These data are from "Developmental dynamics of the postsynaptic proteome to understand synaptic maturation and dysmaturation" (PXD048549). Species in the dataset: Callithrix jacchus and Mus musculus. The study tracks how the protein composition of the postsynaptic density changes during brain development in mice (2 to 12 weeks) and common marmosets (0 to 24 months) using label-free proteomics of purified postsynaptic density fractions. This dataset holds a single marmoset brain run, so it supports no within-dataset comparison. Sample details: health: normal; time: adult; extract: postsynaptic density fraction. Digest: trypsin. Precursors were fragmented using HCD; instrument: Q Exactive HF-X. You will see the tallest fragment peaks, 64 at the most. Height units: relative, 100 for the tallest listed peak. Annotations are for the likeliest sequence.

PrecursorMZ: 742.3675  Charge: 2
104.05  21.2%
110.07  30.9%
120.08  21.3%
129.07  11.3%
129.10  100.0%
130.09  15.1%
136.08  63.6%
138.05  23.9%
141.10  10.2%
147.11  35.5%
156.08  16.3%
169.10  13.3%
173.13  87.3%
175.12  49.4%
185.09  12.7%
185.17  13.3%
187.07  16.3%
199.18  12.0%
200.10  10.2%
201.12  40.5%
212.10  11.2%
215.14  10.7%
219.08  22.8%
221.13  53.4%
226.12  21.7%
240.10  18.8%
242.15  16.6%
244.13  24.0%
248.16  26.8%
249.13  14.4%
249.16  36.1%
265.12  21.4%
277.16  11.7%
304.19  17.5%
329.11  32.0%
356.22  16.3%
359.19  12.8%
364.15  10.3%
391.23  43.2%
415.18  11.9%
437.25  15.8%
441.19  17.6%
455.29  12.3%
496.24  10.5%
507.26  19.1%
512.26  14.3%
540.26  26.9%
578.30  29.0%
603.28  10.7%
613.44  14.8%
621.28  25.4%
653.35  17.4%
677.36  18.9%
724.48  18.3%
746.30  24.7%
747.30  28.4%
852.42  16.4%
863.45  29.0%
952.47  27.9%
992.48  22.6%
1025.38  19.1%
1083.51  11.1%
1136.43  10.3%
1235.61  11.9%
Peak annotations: immonium M = 104.05, immonium F = 120.08, y1-H2O = 129.10, y1-NH3 = 130.09, y1 = 147.11, a2 = 221.13, y2 = 248.16, b2 = 249.13, y3-NH3 = 359.19, b3 = 364.15, y4 = 507.26, y5 = 578.30, b5-H2O = 603.28, b5 = 621.28, y6 = 677.36, y7 = 863.45, y8 = 992.48, y10 = 1235.61
Likeliest peptide: TFDKEWVAMQTK
Assignment confidence: 99%
Elemental formula: C67H102N16O20S
Calculated mass: 1482.7177 Da
Mass error: +1.8 ppm
Intensity explained: 32%
Cleavages seen: 9 of 11
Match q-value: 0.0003
From protein: Cytochrome c oxidase subunit 4 (COX4I1, A0A2R8MBJ1)
Organism: Callithrix jacchus
Precursor neutral mass: 1482.720 Da
Order not shown by the fragments: T1-F2, M9-Q10